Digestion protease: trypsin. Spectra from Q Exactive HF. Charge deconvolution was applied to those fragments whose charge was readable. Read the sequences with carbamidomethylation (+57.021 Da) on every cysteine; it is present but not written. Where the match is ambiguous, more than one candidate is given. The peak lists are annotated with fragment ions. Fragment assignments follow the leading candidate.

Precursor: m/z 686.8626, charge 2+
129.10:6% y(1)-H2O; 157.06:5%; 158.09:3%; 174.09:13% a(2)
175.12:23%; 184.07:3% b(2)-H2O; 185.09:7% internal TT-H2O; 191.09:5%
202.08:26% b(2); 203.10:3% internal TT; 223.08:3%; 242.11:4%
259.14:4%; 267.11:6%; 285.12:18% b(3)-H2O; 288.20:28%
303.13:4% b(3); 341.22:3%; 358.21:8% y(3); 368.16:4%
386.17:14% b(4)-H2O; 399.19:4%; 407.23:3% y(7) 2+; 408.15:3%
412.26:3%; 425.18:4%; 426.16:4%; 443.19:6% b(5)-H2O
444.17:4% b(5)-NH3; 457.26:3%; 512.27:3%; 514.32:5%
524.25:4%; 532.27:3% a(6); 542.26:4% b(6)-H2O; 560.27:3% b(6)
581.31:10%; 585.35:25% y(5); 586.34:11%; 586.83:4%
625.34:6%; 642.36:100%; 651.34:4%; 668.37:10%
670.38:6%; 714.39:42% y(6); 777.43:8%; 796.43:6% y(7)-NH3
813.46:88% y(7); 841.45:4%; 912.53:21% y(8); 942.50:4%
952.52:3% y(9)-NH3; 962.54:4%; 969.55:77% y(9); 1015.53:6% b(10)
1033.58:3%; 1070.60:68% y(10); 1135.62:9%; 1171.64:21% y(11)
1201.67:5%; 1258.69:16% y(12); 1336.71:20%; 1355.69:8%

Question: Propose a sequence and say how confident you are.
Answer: NSTTGVVEARPNK
Chance of being right: 99%

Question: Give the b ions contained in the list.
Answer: b2, b3, b6 and b10.